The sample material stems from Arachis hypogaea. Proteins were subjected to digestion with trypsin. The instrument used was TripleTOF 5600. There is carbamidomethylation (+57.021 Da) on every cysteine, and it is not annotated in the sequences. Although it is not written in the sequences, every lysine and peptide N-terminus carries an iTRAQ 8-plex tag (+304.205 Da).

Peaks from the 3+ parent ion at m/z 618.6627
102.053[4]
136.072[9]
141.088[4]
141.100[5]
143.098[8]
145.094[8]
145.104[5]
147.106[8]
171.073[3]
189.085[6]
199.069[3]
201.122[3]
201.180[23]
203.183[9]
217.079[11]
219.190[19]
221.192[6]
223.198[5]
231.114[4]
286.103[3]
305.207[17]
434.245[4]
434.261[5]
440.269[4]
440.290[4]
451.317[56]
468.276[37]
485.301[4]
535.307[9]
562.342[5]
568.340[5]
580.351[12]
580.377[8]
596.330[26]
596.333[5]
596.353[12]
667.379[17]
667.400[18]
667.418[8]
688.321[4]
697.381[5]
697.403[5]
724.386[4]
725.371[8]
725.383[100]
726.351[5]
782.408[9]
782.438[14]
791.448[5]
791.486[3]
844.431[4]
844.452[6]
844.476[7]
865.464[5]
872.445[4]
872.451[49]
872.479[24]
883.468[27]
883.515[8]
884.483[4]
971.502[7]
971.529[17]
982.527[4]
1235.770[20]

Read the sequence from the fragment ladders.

The precursor has m/z 618.6627 and charge 3+, which gives a neutral mass of 1852.966 Da.

From a start of water plus a proton (19.018), the y ions read from the C-terminal end:
y1 451.317: +432.299 = K(+304.21)
y2 580.351: +129.034 = E
y3 667.400: +87.049 = S
y4 782.408: +115.008 = D
y5 883.468: +101.060 = T
y6 982.527: +99.059 = V
Last y ion to MH+: 871.45 = an open gap

Reading from the N-terminal end, the b series starts at a proton (1.007):
b1 468.276: +467.269 = Y with the terminal +304.21
b2 596.333: +128.057 = Q
b3 725.383: +129.050 = E
b4 872.445: +147.062 = F
b5 971.502: +99.057 = V

Peptide: YQEFVTDSEK | calculated mass: 1852.967 Da.

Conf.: 0.99
Identified fragments:
451.317	y1
468.276	b1
562.342	y2-H2O
568.340	a2
580.351	y2
596.333	b2
667.400	y3
697.381	a3
725.383	b3
782.408	y4
844.452	a4
865.464	y5-H2O
872.445	b4
883.468	y5
971.502	b5
982.527	y6